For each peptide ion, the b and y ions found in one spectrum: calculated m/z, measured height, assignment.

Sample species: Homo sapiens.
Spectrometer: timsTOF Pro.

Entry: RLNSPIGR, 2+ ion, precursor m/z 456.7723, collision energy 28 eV
232.140[500] y2,270.192[908] b2,384.235[367] b3,442.277[725] y4,471.267[1000] b4,529.309[531] y5,
568.320[326] b5,643.352[245] y6,681.404[490] b6,738.426[418] b7,756.436[837] y7

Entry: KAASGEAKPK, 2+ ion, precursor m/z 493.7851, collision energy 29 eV
244.166[355] y2,358.208[500] b4,372.261[278] y3,415.230[355] b5,544.273[511] b6,572.340[389] y5,
615.310[700] b7,629.362[611] y6,716.394[467] y7,743.405[1000] b8,787.431[522] y8,840.457[433] b9,
858.468[511] y9

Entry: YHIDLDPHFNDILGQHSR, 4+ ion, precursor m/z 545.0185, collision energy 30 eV
262.151[124] y2,301.130[448] b2,349.191[201] y6²⁺,399.210[215] y3,414.214[227] b3,463.246[133] y8²⁺,
496.235[162] b8²⁺,520.268[89] y9²⁺,527.268[29] y4,529.241[130] b4,584.290[1000] y5,593.802[145] y10²⁺,
626.791[77] b10²⁺,642.325[29] b5,662.331[218] y11²⁺,684.304[277] b11²⁺,697.374[832] y6,710.858[162] y12²⁺,
757.352[162] b6,797.388[100] b13²⁺,810.458[29] y7,825.899[115] b14²⁺,854.404[35] b7,925.485[177] y8,
1039.528[186] y9,1186.596[77] y10

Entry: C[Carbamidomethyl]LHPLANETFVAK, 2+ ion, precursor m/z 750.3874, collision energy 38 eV
218.150[440] y2,274.122[198] b2,317.218[202] y3,411.181[1000] b3,464.287[358] y4,508.234[234] b4,
565.334[300] y5,621.318[218] b5,692.355[206] b6,694.377[82] y6,806.398[117] b7,808.420[86] y7,
879.457[175] y8,935.440[179] b8,992.541[128] y9,1036.488[175] b9,1089.594[502] y10,1183.556[93] b10,
1226.653[39] y11,1282.625[121] b11,1353.662[156] b12

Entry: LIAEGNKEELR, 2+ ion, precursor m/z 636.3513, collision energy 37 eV
227.175[737] b2,288.203[508] y2,298.213[408] b3,417.246[732] y3,427.255[229] b4,546.288[313] y4,
598.320[140] b6,674.383[581] y5,726.414[56] b7,788.426[581] y6,845.448[508] y7,974.490[648] y8,
984.500[117] b9,1045.527[1000] y9,1097.584[134] b10,1158.611[151] y10

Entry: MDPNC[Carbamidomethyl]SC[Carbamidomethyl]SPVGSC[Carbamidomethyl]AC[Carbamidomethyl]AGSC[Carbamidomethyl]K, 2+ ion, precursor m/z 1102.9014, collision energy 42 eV
394.175[222] y3,451.197[1000] y4,458.170[222] b4,522.234[464] y5,618.201[288] b5,682.265[431] y6,
705.233[281] b6,753.302[307] y7,865.264[294] b7,913.332[373] y8,952.296[78] b8,1000.365[229] y9,
1057.386[157] y10,1148.417[131] b10,1253.507[72] y12,1340.539[72] y13,1500.570[150] y14

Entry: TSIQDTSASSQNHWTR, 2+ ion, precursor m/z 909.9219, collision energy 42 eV
462.246[769] y3,545.257[1000] b5,646.304[711] b6,804.373[558] b8,1173.540[519] y10,1274.587[654] y11,
1389.614[250] y12